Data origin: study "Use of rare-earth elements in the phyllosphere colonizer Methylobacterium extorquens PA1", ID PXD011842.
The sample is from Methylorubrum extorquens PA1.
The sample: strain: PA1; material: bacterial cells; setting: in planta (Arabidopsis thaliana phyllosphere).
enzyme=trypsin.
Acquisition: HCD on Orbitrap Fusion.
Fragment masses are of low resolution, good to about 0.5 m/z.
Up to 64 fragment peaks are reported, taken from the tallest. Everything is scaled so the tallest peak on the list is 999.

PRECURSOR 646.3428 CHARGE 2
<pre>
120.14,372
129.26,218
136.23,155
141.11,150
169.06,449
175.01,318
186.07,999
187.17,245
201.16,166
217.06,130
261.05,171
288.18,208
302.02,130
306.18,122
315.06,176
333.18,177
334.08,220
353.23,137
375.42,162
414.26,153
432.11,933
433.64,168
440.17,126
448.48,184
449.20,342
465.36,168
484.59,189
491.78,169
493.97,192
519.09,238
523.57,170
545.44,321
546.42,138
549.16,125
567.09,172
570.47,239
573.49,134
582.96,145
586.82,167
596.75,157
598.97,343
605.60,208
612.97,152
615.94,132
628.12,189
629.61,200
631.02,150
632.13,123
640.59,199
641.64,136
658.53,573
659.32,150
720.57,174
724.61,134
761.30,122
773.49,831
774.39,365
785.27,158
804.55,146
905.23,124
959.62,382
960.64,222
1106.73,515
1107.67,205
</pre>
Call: GQFWDLIGSIR (very strong)
Modifications: none; Molecular formula: C60H90N16O16; Error: -0.8 ppm; Bonds covered: 9 of 10; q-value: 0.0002; Observed mass: 1290.671 Da; Order not fixed by the main ion series: G1-Q2
Assigned peaks:
* 175.01 = y1
* 288.18 = y2
* 375.42 = y3
* 432.11 = y4
* 545.44 = y5
* 658.53 = y6
* 773.49 = y7
* 959.62 = y8
* 1106.73 = y9
* 186.07 = b2
* 333.18 = b3
* 519.09 = b4
* 414.26 = y4-H2O
* 169.06 = b2-NH3
* 315.06 = b3-H2O
* 120.14 = imm(F)
* 546.42 = y5 M+1
* 774.39 = y7 M+1
* 960.64 = y8 M+1
* 1107.67 = y9 M+1